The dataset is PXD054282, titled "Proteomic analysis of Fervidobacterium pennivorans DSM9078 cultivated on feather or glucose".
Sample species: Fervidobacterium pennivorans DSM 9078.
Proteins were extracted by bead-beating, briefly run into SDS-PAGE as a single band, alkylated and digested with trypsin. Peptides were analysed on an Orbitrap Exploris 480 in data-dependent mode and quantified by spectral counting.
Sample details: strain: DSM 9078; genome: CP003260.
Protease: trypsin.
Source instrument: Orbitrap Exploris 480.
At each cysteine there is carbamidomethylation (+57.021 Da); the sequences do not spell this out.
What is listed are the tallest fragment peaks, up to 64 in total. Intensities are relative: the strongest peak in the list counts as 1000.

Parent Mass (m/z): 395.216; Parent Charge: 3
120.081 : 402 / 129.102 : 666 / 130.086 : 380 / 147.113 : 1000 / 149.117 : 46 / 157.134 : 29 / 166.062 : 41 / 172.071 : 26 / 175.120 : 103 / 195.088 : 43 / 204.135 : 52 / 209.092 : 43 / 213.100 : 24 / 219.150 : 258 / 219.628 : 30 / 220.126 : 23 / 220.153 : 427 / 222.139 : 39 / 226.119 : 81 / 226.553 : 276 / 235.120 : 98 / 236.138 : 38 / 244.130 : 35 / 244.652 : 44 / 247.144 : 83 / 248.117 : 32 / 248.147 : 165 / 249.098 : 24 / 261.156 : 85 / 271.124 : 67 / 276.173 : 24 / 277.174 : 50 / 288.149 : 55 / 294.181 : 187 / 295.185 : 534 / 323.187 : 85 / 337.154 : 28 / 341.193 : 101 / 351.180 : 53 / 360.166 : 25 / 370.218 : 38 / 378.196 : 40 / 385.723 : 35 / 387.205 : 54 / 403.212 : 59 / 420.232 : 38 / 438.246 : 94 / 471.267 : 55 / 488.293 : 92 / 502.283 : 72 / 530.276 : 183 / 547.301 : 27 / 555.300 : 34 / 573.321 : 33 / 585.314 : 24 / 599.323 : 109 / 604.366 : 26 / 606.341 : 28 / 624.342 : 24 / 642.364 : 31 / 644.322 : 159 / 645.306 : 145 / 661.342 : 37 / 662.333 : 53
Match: VRNTQFPHGK
Assignment confidence: 0.99
Next best: none in contention
Mods: none
Molecular formula: C52H82N18O14
Matched intensity: 41%
Bonds covered: 7 of 9
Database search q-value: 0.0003
Taxon: Fervidobacterium pennivorans
Residues the ladder does not order: V1-N3
Ions assigned: {"147.113": "y1", "204.135": "y2", "341.193": "y3", "438.246": "y4", "219.628": "y4(2+)", "585.314": "y5", "370.218": "b3", "471.267": "b4", "236.138": "b4(2+)", "599.323": "b5", "129.102": "y1-H2O", "130.086": "y1-NH3", "120.081": "b2-NH3(2+)"}